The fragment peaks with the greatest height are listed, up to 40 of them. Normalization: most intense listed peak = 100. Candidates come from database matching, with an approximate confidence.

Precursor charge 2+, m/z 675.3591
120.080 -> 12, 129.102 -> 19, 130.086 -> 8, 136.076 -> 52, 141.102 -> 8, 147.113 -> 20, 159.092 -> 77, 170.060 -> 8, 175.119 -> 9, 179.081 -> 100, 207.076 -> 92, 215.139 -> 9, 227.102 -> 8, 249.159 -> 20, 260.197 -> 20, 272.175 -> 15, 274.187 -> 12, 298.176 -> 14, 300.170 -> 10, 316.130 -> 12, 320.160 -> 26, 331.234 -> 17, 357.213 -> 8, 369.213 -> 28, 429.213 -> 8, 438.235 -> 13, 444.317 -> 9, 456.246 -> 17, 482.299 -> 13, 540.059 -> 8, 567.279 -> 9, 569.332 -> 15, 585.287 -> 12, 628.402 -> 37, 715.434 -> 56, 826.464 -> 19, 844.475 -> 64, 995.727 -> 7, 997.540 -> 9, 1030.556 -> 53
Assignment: (+43.01)-YLWESPSLAIK, 99%
Formula: C64H96N14O18
Theoretical neutral mass: 1348.7027 Da
Matched intensity: 81%
Protein: Elongator complex protein 1 (ELP1, O95163)
Residues: 581-591
Species: Homo sapiens
Stretches of unproven order: P6-S7
Ion assignments: 147.113 y(1) +K, 260.197 y(2) +I, 331.234 y(3) +A, 444.317 y(4) +L, 628.402 y(6) +PS, 715.434 y(7) +S, 844.475 y(8) +E, 1030.556 y(9) +W, 207.076 b(1) +(+43.01)-Y, 320.160 b(2) +L, 129.102 y(1)-H2O, 130.086 y(1)-NH3, 826.464 y(8)-H2O, 179.081 a(1), 272.175 internal LW-CO, 298.176 internal PSL, 300.170 internal LW, 316.130 internal WE, 369.213 internal PSLA, 429.213 internal LWE, 482.299 internal PSLAI, 136.076 immonium Y, 159.092 immonium W

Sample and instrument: Organism: Homo sapiens. Recorded for this sample: clinical group: histologically normal; time: adult; material: monocytes; extract: basic reversed-phase peptide fractionation; method: basic reversed-phase fractionation, LTQ Orbitrap Elite; fraction: 17. Enzyme: trypsin. The peptide ions were fragmented by HCD.